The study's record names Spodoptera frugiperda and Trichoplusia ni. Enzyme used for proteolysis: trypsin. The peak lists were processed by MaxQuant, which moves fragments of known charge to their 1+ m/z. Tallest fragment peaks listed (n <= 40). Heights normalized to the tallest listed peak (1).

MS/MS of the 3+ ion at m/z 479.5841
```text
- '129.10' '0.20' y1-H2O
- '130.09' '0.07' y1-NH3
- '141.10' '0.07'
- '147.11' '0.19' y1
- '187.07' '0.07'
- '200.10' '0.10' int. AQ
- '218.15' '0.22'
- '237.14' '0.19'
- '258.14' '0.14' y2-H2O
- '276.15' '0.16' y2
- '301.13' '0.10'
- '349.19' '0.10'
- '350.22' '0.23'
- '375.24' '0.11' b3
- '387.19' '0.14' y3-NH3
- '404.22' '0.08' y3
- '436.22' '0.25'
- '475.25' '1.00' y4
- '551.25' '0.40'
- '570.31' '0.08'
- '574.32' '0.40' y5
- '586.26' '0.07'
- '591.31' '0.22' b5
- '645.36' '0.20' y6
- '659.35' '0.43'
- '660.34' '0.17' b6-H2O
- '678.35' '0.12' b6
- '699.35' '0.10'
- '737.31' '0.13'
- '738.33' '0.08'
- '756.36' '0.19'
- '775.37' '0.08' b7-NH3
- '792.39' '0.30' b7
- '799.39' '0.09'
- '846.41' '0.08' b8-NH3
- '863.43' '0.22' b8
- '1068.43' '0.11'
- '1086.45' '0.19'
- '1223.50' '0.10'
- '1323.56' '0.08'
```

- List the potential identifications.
  KFVTDSNAVAQEK [0.99]

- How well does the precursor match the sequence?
  Referenced to the computed m/z of 479.5842, the error is -0.2 ppm.

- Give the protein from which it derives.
  Protein mini spindles isoform X1 (LOC118270971, A0A9R0DS53, Spodoptera frugiperda), residues 55 to 67 (shared; other genes: 2).